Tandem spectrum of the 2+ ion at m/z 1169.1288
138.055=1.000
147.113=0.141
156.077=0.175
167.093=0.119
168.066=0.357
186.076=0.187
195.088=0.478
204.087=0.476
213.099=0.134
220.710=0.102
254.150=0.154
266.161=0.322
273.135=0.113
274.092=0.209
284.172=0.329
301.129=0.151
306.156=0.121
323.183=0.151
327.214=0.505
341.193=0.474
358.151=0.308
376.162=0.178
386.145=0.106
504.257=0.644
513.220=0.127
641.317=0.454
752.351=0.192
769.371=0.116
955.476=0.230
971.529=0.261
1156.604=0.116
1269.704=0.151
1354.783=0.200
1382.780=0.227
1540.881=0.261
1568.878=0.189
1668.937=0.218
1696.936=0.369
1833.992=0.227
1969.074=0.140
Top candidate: GLRPGVVYEGQLISVQHYGHK 99%
Mods: none
Precursor error: +1.8 ppm
Measured neutral mass: 2336.243 Da
Order not shown by the fragments: G1-R3, P4-E9, G10-Q11, S14-V15
Fragment annotation: 147.113 y1+, 167.093 int(GH-CO), 195.088 int(GH), 254.150 int(PGV), 266.161 y2-H2O+, 273.135 int(HY-CO), 284.172 y2+, 301.129 int(HY), 323.183 y3-H2O+, 327.214 b3+, 341.193 y3+, 358.151 int(HYG), 504.257 y4+, 641.317 y5+, 752.351 y6-NH3+, 769.371 y6+, 955.476 y8+, 971.529 b9+, 1156.604 b11+, 1269.704 b12+, 1354.783 a13+, 1382.780 b13+, 1540.881 a15+, 1568.878 b15+, 1668.937 a16+, 1696.936 b16+, 1833.992 b17+

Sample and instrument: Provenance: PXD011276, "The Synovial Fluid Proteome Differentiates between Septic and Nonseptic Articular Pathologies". Source organism: Equus caballus. Recorded for this sample: material: synovial fluid; health: osteochondrosis; extract: ProteoMiner low-abundance protein enrichment, on-bead tryptic digest. The proteins had been digested by trypsin. Acquisition instrument: Q Exactive.